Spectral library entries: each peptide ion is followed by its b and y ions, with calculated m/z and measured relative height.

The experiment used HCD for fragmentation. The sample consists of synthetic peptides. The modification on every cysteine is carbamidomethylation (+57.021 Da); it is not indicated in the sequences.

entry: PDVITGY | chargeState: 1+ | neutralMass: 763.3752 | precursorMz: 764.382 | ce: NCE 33
#mass;INTENSITY;annotation
182.081;30;y1
213.087;539;b2
239.103;30;y2
312.155;999;b3
340.150;50;y3
425.239;130;b4
453.234;20;y4
526.287;40;b5
583.309;20;b6

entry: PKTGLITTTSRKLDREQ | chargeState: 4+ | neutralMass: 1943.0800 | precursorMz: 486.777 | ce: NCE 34
#mass;INTENSITY;annotation
147.076;100;y1
226.155;100;b2
249.158;20;b5^2
305.700;10;b6^2
327.203;20;b3
356.224;10;b7^2
384.224;30;b4
411.890;40;y10^3
432.220;120;y3
445.572;30;y11^3
472.767;10;y7^2
497.308;170;b5
516.283;90;y8^2
547.247;30;y4
566.807;360;y9^2
610.392;50;b6
616.350;20;y16^3
617.331;639;y10^2
660.331;40;y5
667.855;999;y11^2
724.397;90;y12^2
788.426;30;y6
809.450;20;y14^2
859.973;10;y15^2

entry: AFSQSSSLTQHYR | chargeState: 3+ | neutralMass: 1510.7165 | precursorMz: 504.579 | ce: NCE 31
#mass;INTENSITY;annotation
175.119;200;y1
219.113;529;b2
238.124;30;y3^2
306.145;70;b3
338.182;370;y2
352.677;150;y5^2
409.219;110;y6^2
452.735;230;y7^2
475.241;559;y3
496.251;310;y8^2
539.767;809;y9^2
603.300;430;y4
603.797;150;y10^2
647.313;969;y11^2
704.347;879;y5
720.847;60;y12^2
817.432;320;y6
904.464;440;y7
991.496;450;y8
1078.528;999;y9

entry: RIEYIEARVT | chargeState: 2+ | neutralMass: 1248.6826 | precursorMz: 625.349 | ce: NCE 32
#mass;INTENSITY;annotation
120.066;60;y1
219.134;60;y2
270.192;30;b2
338.195;10;b5^2
375.235;20;y3
399.235;180;b3
402.716;20;b6^2
438.235;20;b7^2
446.272;689;y4
516.285;999;b8^2
562.298;110;b4
565.819;190;b9^2
575.315;370;y5
675.382;190;b5
688.399;60;y6
804.425;589;b6
851.462;160;y7
875.462;100;b7
980.505;110;y8
1093.589;120;y9

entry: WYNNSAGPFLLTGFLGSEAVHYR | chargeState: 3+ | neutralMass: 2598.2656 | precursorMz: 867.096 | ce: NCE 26
#mass;INTENSITY;annotation
175.119;110;y1
338.182;70;y2
350.150;140;b2
459.725;70;y8^2
464.193;70;b3
475.241;140;y3
589.801;90;y10^2
645.347;110;y5
725.378;100;y13^2
861.421;829;y7
903.981;330;y16^2
918.443;999;y8
932.491;689;y17^2
968.010;450;y18^2
1011.526;350;y19^2
1031.527;240;y9
1068.547;90;y20^2
1125.569;509;y21^2
1131.553;90;b21^2
1235.617;400;y11
1336.664;270;y12

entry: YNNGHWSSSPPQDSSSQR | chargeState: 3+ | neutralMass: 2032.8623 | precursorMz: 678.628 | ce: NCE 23
#mass;INTENSITY;annotation
278.114;10;b2
390.210;10;y3
452.710;40;y8^2
477.242;20;y4
501.236;999;y9^2
517.210;30;b9^2
544.752;70;y10^2
564.274;50;y5
565.736;60;b10^2
586.237;20;b5
614.263;20;b11^2
679.301;330;y6
724.824;10;y13^2
735.805;20;b13^2
772.316;10;b6
779.321;10;b14^2
807.359;50;y7
859.348;20;b7
878.885;30;y16^2
904.412;240;y8
946.380;30;b8
1001.465;50;y9
1033.412;290;b9

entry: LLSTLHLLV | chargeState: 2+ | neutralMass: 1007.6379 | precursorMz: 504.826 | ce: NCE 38
#mass;INTENSITY;annotation
118.086;120;y1
227.175;669;b2
231.170;120;y2
314.207;40;b3
333.203;30;b6^2
415.255;60;b4
481.313;380;y4
528.339;40;b5
594.397;60;y5
665.398;999;b6
695.445;40;y6
778.482;170;b7
782.477;240;y7
891.566;20;b8
895.561;60;y8

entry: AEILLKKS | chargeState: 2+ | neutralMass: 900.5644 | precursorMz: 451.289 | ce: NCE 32
#mass;INTENSITY;annotation
106.050;60;y1
201.087;999;b2
234.145;350;y2
294.708;60;y5^2
314.171;310;b3
351.250;220;y6^2
362.240;390;y3
415.771;70;y7^2
427.255;90;b4
475.324;400;y4
588.408;599;y5
701.492;430;y6
830.535;50;y7

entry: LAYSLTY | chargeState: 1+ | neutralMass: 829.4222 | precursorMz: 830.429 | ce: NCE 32
#mass;INTENSITY;annotation
182.081;246;y1
185.128;934;b2
283.129;999;y2
348.192;573;b3
396.213;49;y3
435.224;655;b4
548.308;115;b5
649.356;164;b6

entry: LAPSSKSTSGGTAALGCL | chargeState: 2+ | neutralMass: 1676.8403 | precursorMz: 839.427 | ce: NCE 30
#mass;INTENSITY;annotation
132.102;30;y1
185.128;270;b2
282.181;20;b3
292.133;999;y2
349.154;500;y3
369.213;20;b4
462.238;350;y4
487.251;50;b11^2
533.275;170;y5
537.775;90;b12^2
573.293;280;b13^2
584.340;20;b6
604.312;50;y6
608.812;180;b14^2
665.354;30;b15^2
671.372;50;b7
693.865;20;b16^2
747.367;669;y16^2
762.381;20;y8
772.420;50;b8
773.880;30;b17^2
782.885;20;y17^2
819.403;30;y9
859.452;40;b9
906.435;20;y10
916.473;30;b10
973.495;30;b11
1074.543;60;b12
1145.580;420;b13
1216.617;250;b14
1222.610;20;y13
1309.642;50;y14
1329.701;130;b15
1386.722;90;b16
1396.674;30;y15
1493.726;100;y16

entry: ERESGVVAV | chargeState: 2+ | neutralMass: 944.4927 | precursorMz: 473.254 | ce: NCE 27
#mass;INTENSITY;annotation
118.086;220;y1
189.123;450;y2
288.192;40;y3
329.661;30;b6^2
379.196;100;b7^2
414.714;40;b8^2
559.247;40;b5
658.315;609;b6
757.384;999;b7
828.421;410;b8